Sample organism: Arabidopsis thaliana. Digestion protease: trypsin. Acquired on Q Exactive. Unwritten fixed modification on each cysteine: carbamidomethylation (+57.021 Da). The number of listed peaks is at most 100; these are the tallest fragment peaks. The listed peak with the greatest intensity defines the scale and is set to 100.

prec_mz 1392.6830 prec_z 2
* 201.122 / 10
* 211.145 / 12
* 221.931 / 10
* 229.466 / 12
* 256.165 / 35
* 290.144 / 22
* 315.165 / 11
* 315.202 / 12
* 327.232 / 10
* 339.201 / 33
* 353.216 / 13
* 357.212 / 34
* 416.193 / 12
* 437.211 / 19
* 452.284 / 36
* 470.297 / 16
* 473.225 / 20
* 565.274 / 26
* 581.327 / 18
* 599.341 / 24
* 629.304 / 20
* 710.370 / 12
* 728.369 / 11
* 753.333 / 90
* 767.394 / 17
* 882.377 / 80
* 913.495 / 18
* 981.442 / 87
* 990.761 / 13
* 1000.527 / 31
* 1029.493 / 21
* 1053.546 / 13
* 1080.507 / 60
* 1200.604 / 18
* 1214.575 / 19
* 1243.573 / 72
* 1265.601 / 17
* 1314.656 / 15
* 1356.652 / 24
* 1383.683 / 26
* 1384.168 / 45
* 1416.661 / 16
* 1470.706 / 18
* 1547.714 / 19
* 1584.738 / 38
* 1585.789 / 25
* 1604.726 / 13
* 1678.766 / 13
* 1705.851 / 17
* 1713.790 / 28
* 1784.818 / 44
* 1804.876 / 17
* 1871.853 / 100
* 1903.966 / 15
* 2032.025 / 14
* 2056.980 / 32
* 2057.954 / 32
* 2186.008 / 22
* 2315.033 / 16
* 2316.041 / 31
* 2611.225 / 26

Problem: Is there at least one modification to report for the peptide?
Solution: Modifications to report: none.

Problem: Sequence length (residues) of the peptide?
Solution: The peptide has 25 residues.

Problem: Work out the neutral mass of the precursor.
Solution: The expression (m/z − 1.00728) × 2 evaluates to 2783.351 Da.

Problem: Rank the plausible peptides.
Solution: GVVTLEEGKSAENNLYVVEGMQFDR
Estimated probability: 0.99

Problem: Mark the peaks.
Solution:
- y16, 1871.853
- y6, 753.333
- y8, 981.442
- y7, 882.377
- y10, 1243.573
- y9, 1080.507
- precursor-NH3²⁺, 1384.168
- y15, 1784.818
- y13, 1584.738
- b5-H2O, 452.284
- b3, 256.165
- b4, 357.212
- b4-H2O, 339.201
- y18, 2056.980
- b10, 1000.527
- y20+i, 2316.041
- y14, 1713.790
- y4, 565.274
- precursor-H2O²⁺, 1383.683
- y23-NH3, 2611.225
- b6, 599.341
- y11, 1356.652
- y2, 290.144
- y19, 2186.008
- TLEE internal, 473.225
- y3, 437.211
- y21²⁺, 1214.575
- y12, 1470.706
- b12, 1200.604
- b9, 913.495
- b6-H2O, 581.327
- b8-H2O, 767.394
- y20, 2315.033
- b5, 470.297
- b13, 1314.656
- b19, 2032.025
- b11-H2O, 1053.546
- b7-H2O, 710.370
- EGK internal, 315.165
- b7, 728.369
- VT internal, 201.122

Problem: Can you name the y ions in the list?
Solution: y2, y3, y4, y6, y7, y8, y9, y10, y11, y12, y13, y14, y15, y16, y18, y19, y20 and y21.